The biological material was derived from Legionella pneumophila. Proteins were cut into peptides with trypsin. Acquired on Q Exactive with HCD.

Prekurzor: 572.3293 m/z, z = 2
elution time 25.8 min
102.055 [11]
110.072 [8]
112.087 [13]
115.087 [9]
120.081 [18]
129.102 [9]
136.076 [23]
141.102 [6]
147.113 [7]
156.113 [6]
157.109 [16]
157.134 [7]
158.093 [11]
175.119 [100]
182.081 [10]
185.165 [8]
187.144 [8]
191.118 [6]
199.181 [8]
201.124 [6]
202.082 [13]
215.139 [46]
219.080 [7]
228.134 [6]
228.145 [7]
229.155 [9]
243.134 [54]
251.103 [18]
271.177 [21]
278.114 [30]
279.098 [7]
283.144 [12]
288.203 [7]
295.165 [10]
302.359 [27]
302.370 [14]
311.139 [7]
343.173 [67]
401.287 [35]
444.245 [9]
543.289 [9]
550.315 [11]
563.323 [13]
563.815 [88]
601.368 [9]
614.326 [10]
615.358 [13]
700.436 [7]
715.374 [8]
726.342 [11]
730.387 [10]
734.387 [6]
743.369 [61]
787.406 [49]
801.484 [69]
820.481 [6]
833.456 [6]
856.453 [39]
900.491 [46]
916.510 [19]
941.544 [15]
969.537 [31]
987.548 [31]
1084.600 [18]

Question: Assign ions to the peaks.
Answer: 175.119 (y1), 563.815 (prec-NH3 2+), 801.484 (y7), 343.173 (b3), 743.369 (b7), 243.134 (int. EI), 215.139 (int. EI-CO), 856.453 (b8), 401.287 (y3), 969.537 (b9), 987.548 (y9), 271.177 (y2-NH3), 916.510 (y8), 157.109 (y1-H2O), 941.544 (a9), 563.323 (prec-H2O 2+), 112.087 (imm(R-NH3)), 158.093 (y1-NH3), 726.342 (b7-NH3), 102.055 (imm(E)), 614.326 (b6), 543.289 (b5), 601.368 (y5), 715.374 (a7), 288.203 (y2), 700.436 (y6), 228.145 (b2), 201.124 (int. TV)

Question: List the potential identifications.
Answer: RADTVAEILR, 0.99

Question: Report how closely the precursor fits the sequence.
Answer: Using the theoretical m/z of 572.3277, one obtains an error of +2.9 ppm.

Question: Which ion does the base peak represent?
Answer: mz=175.119; ion=y1; description=the last residue (R), charge 1+